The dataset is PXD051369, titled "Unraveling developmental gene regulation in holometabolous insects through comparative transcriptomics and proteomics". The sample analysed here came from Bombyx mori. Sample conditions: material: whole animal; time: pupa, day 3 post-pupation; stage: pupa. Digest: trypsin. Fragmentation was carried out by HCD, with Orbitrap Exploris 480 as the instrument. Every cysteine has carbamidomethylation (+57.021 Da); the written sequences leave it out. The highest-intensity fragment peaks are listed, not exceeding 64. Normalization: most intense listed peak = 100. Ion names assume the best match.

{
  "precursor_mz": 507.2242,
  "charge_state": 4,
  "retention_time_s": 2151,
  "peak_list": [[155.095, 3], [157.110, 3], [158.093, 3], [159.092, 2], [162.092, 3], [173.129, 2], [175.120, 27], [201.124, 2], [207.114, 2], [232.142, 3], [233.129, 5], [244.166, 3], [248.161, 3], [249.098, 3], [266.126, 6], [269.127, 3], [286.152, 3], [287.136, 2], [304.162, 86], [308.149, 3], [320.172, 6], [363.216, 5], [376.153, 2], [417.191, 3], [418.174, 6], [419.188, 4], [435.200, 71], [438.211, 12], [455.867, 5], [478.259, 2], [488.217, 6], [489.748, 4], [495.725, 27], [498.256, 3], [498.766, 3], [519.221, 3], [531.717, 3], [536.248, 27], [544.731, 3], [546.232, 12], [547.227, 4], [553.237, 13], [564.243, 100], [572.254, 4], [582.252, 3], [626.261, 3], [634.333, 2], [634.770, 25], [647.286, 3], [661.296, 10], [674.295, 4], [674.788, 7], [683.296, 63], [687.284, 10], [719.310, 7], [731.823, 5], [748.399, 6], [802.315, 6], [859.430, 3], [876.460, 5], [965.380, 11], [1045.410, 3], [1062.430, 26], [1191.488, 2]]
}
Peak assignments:
175.120  y1 +R
304.162  y2 +E
419.188  y3 +D
582.252  y4 +Y
719.310  y5 +H
438.211  y6^2 +R
495.725  y7^2 +D
553.237  y8^2 +D
634.770  y9^2 +Y
683.296  y10^2 +P
455.867  y10^3
731.823  y11^2 +P
488.217  y11^3
320.172  b2 +RY
435.200  b3 +D
564.243  b4 +E
661.296  b5 +P
157.110  y1-18
158.093  y1-17
286.152  y2-18
287.136  y2-17
626.261  y9-17^2
674.295  y10-18^2
674.788  y10-17^2
417.191  b3-18
418.174  b3-17
546.232  b4-18
536.248  a4
376.153  int(PYD)
Putative peptide: RYDEPPYDDRHYDER
Match confidence: 99%
Monoisotopic mass: 2024.8613 Da | Share of listed intensity explained: 78% | Bonds covered: 13 of 14 | Measured neutral mass: 2024.868 Da | Stretches of unproven order: R1-Y2